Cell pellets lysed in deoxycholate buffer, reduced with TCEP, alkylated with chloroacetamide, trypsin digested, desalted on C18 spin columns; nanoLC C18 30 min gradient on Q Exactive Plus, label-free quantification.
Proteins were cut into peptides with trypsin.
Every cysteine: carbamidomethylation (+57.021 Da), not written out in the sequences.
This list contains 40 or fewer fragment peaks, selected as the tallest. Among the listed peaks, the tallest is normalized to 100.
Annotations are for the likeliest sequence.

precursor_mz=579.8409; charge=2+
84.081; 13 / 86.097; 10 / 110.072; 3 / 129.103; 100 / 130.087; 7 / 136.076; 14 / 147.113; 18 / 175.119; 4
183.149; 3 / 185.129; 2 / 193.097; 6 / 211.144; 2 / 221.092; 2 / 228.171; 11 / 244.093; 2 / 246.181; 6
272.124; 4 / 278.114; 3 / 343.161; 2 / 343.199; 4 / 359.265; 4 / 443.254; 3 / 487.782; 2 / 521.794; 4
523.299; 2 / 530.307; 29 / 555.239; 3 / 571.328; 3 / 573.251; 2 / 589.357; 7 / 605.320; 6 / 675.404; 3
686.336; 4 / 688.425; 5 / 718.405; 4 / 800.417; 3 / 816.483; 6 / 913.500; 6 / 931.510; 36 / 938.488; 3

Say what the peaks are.
147.113 [y1], 246.181 [y2], 359.265 [y3], 589.357 [y5], 688.425 [y6], 816.483 [y7], 931.510 [y8], 530.307 [y9 2+], 228.171 [b2], 343.199 [b3], 800.417 [b7], 913.500 [b8], 129.103 [y1-H2O], 130.087 [y1-NH3], 521.794 [y9-NH3 2+], 211.144 [b2-NH3], 571.328 [parent-NH3 2+], 244.093 [internal-DQ], 343.161 [internal-DQV], 443.254 [internal-VTEL], 84.081 [imm(K-NH3)], 86.097 [imm(L/I)]

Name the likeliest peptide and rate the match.
#1 VKDQVTELVK (99%)

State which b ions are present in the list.
b2, b3, b7 and b8.

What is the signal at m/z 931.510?
That peak, m/z 931.510, is y8: the last 8 residues (DQVTELVK), charge 1+.